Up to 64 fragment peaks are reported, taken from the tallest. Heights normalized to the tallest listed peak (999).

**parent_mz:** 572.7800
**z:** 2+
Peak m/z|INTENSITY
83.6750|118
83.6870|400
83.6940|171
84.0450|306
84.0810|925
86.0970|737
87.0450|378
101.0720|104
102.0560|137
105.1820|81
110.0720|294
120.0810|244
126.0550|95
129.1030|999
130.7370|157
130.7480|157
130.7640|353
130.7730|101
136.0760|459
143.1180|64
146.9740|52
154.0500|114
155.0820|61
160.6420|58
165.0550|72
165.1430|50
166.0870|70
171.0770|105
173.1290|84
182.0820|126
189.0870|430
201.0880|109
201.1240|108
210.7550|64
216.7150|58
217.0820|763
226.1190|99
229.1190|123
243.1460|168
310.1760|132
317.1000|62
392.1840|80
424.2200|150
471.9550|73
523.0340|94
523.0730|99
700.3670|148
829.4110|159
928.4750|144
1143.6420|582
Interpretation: SEVEYINKY [confident, 99%]
Mods: none; Calculated mass: 1143.5448 Da; Mass error: +0.6 ppm; Backbone bonds with an ion: 6 of 8; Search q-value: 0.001; Protein's organism: Homo sapiens; Residues whose order the peaks leave open: S1-E2, Y5-I6
Fragment matches:
mz,ion
84.05,imm(E-H2O)
84.08,imm(K-NH3)
86.10,imm(L/I)
102.06,imm(E)
136.08,imm(Y)
182.08,y1
189.09,a2
217.08,b2
310.18,y2
392.18,internal-VEY
424.22,y3
700.37,y5
829.41,y6
928.48,y7

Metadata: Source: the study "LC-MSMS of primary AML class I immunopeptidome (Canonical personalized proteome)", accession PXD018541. The sample analysed here came from Homo sapiens. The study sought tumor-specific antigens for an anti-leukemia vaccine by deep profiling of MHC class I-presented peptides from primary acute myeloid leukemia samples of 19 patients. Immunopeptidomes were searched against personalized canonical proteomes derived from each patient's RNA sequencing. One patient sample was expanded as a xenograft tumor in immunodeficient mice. Sample conditions: material: leukemic blasts; clinical group: acute myeloid leukemia; extract: MHC class I peptides. Protease digestion: not performed. The spectra were recorded on Q Exactive HF.